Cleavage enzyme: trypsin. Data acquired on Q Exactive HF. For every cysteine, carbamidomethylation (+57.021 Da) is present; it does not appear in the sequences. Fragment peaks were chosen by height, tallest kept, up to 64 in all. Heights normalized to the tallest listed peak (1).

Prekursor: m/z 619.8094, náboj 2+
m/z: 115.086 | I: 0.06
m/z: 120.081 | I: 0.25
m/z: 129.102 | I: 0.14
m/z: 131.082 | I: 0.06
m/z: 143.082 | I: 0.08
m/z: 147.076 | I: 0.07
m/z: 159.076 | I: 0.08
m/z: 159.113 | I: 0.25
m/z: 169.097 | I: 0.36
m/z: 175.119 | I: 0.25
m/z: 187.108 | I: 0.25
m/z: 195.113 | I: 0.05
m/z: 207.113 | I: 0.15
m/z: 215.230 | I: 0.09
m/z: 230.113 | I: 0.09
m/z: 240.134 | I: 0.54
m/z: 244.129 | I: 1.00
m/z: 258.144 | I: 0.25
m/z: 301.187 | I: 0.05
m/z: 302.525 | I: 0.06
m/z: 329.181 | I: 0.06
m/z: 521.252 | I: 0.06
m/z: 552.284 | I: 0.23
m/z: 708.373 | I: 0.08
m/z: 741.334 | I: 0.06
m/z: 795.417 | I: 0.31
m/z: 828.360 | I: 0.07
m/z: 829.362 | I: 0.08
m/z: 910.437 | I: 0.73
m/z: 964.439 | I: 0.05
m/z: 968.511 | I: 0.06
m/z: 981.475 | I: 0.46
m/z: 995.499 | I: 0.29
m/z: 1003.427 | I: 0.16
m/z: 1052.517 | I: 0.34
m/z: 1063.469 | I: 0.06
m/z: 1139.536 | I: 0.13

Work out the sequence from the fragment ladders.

The precursor ion at m/z 619.8094 carries charge 2+, so its neutral mass is 1237.604 Da.

y series, C-terminal end first, starting from the mass of water plus a proton (19.018):
y1 147.076: +128.058 = Q
y2 244.129: +97.053 = P
y ion 552.284: +308.155 = residues not identified by this step
y ion 708.373: +156.089 = R
y ion 795.417: +87.044 = S
y ion 910.437: +115.020 = possibly D
y ion 981.475: +71.038 = A
y ion 1052.517: +71.042 = A
y ion 1139.536: +87.019 = S
From the last y ion to the intact peptide (MH+): 99.08 = V

b fragments, read from the N-terminus, starting with one proton (1.007):
b2 187.108: +186.101 = a gap that could be S + V
b3 258.144: +71.036 = A
b4 329.181: +71.037 = A
b ion 995.499: +666.318 = residues not identified by this step
Mass difference, last b ion to MH+ minus H2O: 225.10 = a gap that could be P + Q

Putting the steps together: VSAA[115.020 Da]SR[308.155 Da]PQ. This is not a full sequence.

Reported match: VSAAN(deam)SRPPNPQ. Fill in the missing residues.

Gap 115.020 -> N(deam) (115.027)
Gap 308.155 -> PPN (308.148)
Its calculated mass is 1237.605 Da, and the precursor gives 1237.604.

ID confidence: 0.98
Ion assignments: y1 at 147.076; y2 at 244.129; y5 at 552.284; y6 at 708.373; y7 at 795.417; y8 at 910.437; y9 at 981.475; y10 at 1052.517; y11 at 1139.536; b2 at 187.108; b3 at 258.144; b4 at 329.181; b10 at 995.499; y9-17 at 964.439; b2-18 at 169.097; b3-18 at 240.134; a2 at 159.113; a4 at 301.187; int AA-28 at 115.086; int SA-28 at 131.082; int AA at 143.082; int SA at 159.076; int PP at 195.113; int SAA at 230.113